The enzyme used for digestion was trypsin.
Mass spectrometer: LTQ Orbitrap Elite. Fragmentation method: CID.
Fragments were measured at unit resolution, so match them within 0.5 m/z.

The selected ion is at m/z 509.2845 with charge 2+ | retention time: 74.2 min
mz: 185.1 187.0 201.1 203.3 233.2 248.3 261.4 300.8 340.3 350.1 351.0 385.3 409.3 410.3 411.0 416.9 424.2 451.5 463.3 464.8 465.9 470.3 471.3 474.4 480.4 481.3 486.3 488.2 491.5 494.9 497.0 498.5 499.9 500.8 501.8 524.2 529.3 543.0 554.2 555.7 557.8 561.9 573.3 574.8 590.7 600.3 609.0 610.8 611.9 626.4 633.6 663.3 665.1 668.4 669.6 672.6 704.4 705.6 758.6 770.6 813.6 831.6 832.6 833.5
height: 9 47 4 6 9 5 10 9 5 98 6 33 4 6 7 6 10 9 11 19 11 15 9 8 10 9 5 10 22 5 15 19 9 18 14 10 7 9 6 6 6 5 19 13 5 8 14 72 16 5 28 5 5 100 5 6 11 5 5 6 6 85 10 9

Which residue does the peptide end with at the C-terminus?
Alanine, A.

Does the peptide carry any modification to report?
No.

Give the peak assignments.
y2 187.0
y3 350.1
y4 463.3
y6 633.6
b2 185.1
b4 385.3
b5 498.5
b7 668.4
b8 831.6
b5-H2O 480.4
b8-H2O 813.6
y3 isotope 351.0
b7 isotope 669.6
b8 isotope 832.6

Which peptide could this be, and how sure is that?
* AIAELGIYPA, probability 99%

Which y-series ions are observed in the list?
y2, y3, y4 and y6.

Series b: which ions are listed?
b2, b4, b5, b7 and b8.

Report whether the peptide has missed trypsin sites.
Zero.

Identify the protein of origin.
ATP synthase F(1) complex subunit beta, mitochondrial (ATP5F1B, P06576), residues 388 to 397.